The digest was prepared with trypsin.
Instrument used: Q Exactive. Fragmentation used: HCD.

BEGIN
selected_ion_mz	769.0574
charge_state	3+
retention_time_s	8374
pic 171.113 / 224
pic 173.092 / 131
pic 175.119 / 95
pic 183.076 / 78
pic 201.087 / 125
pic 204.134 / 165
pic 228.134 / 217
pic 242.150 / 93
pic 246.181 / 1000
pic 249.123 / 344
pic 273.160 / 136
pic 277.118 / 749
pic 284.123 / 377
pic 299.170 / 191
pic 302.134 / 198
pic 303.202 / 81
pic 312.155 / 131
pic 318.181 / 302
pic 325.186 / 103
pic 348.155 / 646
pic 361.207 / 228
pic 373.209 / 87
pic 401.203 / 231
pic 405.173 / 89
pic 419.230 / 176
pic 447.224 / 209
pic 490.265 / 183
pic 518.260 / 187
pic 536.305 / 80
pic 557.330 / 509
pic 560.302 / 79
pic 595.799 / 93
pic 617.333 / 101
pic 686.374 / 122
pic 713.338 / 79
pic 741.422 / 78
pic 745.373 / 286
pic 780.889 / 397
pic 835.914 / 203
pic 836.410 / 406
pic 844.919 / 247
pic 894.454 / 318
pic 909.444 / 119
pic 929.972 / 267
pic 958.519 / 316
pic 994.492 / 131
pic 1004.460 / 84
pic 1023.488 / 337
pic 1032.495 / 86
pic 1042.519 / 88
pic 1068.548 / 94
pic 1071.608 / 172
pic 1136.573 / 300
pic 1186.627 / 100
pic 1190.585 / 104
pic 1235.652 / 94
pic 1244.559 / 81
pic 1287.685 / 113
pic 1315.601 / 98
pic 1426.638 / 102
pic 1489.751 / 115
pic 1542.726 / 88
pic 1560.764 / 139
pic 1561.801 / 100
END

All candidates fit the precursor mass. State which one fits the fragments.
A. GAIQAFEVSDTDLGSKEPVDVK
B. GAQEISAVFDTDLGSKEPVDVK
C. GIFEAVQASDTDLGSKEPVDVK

Result: C, GIFEAVQASDTDLGSKEPVDVK. Matches among the b and y ions: 13 for A, 9 for B and 20 for C.

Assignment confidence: 99%
Peaks accounted for: 246.181 is y2, 277.118 is int. FE, 348.155 is int. FEA, 557.330 is y5, 836.410 is y16-NH3++, 780.889 is y15++, 249.123 is int. FE-CO, 894.454 is y17++, 958.519 is y9, 318.181 is b3, 929.972 is y18++, 844.919 is y16++, 361.207 is y3, 171.113 is b2, 228.134 is int. VQ, 447.224 is b4, 835.914 is y16-H2O++, 299.170 is int. AVQ, 518.260 is b5, 490.265 is a5, 419.230 is a4, 1071.608 is y10, 1560.764 is y15, 994.492 is y19++, 173.092 is int. EA-CO, 312.155 is int. PVD, 201.087 is int. EA, 686.374 is y6, 1287.685 is y12, 617.333 is b6, 1186.627 is y11, 536.305 is y10++, 183.076 is int. EA-H2O